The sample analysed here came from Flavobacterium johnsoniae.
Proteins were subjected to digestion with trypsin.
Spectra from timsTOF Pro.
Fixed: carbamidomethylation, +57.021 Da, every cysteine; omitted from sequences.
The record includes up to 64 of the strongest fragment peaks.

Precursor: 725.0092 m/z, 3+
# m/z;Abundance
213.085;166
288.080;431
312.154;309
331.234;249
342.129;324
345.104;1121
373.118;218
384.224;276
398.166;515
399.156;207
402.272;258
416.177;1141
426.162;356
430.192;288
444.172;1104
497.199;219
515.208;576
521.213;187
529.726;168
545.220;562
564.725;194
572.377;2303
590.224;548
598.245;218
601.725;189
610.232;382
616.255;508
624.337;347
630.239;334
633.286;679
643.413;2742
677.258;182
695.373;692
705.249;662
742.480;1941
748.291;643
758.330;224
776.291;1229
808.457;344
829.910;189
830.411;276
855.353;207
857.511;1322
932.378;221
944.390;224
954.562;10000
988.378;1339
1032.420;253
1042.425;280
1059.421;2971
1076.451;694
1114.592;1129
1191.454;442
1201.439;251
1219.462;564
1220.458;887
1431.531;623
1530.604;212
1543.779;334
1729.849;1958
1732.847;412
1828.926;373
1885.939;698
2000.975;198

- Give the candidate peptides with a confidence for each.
  DGDGVADKDDACPDVAGLAALK
Probability correct: 99%

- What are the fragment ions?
  - 331.23: y3
- 402.27: y4
- 572.38: y6
- 643.41: y7
- 742.48: y8
- 857.51: y9
- 954.56: y10
- 1114.59: y11
- 1543.78: y15
- 829.91: y16++
- 1729.85: y17
- 1828.93: y18
- 1885.94: y19
- 2000.98: y20
- 288.08: b3
- 345.10: b4
- 444.17: b5
- 515.21: b6
- 630.24: b7
- 758.33: b8
- 988.38: b10
- 1059.42: b11
- 1219.46: b12
- 610.23: b12++
- 1431.53: b14
- 1530.60: b15
- 426.16: b5-H2O
- 497.20: b6-H2O
- 855.35: b9-H2O
- 521.21: b11-H2O++
- 1201.44: b12-H2O
- 601.73: b12-NH3++
- 416.18: a5
- 1191.45: a12
- 312.15: internal PDV
- 373.12: internal CPD
- 430.19: internal ADKD
- 830.41: y16++ isotope

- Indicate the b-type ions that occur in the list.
  b3, b4, b5, b6, b7, b8, b10, b11, b12, b14 and b15.

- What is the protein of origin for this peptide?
  Thrombospondin type 3 repeat-containing protein (SAMN05444388_109118, A0A1M5S404), residues 276 to 297 (not unique: other genes encoding it, 1).

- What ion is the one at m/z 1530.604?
  Ion: b15. m/z: 1530.604. Corresponds to the first 15 residues (DGDGVADKDDACPDV), charge 1+.